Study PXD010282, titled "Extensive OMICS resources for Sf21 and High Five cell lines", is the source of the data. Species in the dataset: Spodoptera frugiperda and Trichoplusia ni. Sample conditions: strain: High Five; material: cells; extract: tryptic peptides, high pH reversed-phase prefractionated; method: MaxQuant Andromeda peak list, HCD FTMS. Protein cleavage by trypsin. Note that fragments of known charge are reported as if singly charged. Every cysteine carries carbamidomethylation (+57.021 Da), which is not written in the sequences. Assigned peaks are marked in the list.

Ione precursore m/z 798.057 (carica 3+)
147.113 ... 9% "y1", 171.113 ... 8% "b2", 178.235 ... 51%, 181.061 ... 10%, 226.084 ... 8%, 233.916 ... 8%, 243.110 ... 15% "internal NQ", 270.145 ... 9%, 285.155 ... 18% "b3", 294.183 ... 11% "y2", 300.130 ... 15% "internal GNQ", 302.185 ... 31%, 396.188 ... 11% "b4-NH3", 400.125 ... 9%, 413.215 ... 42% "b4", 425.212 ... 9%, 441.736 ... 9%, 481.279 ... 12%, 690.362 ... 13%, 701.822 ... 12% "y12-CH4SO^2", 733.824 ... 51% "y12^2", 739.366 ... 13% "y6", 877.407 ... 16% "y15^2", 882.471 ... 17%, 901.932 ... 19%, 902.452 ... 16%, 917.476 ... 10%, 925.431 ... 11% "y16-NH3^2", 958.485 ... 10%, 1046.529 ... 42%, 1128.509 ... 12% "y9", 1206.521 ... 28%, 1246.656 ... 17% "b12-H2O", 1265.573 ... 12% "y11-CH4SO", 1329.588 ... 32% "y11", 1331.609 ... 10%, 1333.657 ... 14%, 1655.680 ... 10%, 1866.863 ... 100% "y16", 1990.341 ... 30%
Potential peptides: {"LGNQIISSIHSNM[+15.9949]QNTTDQFK": "near certain"}
Theoretical neutral mass: 2391.1489 Da
Matched intensity: 52%
Bonds covered: 11 of 20
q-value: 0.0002
Protein: E3 SUMO-protein ligase RanBP2-like (LOC113492734, A0A7E5VD10)
Residues: 865-885
Observed mass: 2391.149 Da
Stretches of unproven order: L1-G2, S7-I9, S11-N12, M13-N15, T16-Q19